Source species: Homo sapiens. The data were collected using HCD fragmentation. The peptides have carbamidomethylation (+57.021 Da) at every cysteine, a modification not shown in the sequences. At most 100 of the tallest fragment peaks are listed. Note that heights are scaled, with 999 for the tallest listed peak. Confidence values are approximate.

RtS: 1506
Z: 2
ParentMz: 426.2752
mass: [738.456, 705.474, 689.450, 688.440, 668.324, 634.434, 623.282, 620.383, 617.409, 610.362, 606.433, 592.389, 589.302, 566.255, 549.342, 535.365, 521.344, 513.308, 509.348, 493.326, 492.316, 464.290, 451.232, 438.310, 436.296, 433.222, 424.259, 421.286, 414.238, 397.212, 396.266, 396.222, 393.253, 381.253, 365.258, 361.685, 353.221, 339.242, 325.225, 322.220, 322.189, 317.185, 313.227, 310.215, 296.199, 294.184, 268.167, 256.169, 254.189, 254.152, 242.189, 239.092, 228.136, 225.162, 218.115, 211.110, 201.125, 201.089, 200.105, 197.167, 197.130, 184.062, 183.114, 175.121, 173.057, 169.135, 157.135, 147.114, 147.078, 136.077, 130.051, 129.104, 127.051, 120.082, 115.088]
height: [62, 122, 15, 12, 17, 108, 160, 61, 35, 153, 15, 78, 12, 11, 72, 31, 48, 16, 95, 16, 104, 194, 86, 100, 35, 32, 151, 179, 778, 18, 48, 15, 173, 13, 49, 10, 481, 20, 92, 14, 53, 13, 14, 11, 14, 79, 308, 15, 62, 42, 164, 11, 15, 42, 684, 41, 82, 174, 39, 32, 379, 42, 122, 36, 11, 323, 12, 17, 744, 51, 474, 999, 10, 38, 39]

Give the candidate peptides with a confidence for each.
- LKPVPVAQ: 0.99

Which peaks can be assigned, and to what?
y1-NH3 = 130.051 | y1 = 147.078 | int. PV-CO = 169.135 | int. PV = 197.130 | y2-H2O = 200.105 | y2-NH3 = 201.089 | y2 = 218.115 | b2-NH3 = 225.162 | b2 = 242.189 | int. PVA = 268.167 | int. PVP = 294.184 | int. VPV = 296.199 | y3 = 317.185 | int. KPV = 325.225 | b3 = 339.242 | int. PVPV = 393.253 | y4-NH3 = 397.212 | y4 = 414.238 | b4-NH3 = 421.286 | b4 = 438.310 | int. PVPVA = 464.290 | y5 = 513.308 | b5 = 535.365 | y6 = 610.362 | b6-NH3 = 617.409 | b6 = 634.434 | b7-NH3 = 688.440 | b7 = 705.474 | y7 = 738.456

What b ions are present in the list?
b2, b3, b4, b5, b6 and b7.

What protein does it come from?
Macrophage-capping protein (CAPG, P40121), residues 29 to 36.

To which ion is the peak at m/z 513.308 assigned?
Peak m/z 513.308 -> y5: the last 5 residues (VPVAQ), charge 1+.

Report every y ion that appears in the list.
y1, y2, y3, y4, y5, y6 and y7.